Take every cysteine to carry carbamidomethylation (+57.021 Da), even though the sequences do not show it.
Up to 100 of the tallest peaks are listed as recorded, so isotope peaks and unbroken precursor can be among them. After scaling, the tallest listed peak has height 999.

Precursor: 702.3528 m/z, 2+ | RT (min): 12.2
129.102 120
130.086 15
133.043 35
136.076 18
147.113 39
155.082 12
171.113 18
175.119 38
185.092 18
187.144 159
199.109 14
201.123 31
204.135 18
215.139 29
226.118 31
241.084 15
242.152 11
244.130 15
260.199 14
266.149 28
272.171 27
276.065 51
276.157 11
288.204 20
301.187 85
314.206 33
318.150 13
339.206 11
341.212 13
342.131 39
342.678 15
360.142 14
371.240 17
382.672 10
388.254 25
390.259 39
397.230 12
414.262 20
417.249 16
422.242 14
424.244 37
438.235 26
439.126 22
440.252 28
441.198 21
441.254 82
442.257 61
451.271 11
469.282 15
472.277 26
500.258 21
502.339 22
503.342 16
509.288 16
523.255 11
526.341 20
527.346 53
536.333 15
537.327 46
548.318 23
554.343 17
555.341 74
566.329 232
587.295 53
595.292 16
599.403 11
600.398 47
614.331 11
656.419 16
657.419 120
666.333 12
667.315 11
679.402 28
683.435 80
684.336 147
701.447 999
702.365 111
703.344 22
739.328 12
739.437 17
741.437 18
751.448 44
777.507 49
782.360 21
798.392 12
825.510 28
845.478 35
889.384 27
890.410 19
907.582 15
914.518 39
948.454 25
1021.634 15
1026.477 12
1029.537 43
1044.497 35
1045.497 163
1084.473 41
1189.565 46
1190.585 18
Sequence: TICDYGKPPAPGK - firm
Modified residues: only the fixed ones; Elemental formula: C62H98N16O19S; Theoretical neutral mass: 1402.6915 Da; Precursor mass error: -0.3 ppm; Explained intensity: 23%; Backbone bonds with an ion: 9 of 12; From protein: Sodium/potassium-transporting ATPase subunit beta-2 (408722, A0A7M7R6N0); Position in protein: 145-157; Order not shown by the fragments: T1-I2, G6-K7, P9-A10
Ion assignments:
129.102  y(1)-H2O
130.086  y(1)-NH3
133.043  immonium C(cam)
136.076  immonium Y
147.113  y(1)
187.144  a(2)
204.135  y(2)
215.139  b(2)
226.118  int APG
266.149  int PPA
301.187  y(3)
339.206  y(7)-NH3++
439.126  int CDY
469.282  y(5)
566.329  y(6)
595.292  y(11)++
751.448  y(8)
914.518  y(9)
1029.537  y(10)
1189.565  y(11)

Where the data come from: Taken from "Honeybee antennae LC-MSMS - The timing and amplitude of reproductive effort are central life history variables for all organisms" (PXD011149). Sampled organism(s): Apis mellifera. Proteolysis was carried out with trypsin. Instrument: Q Exactive.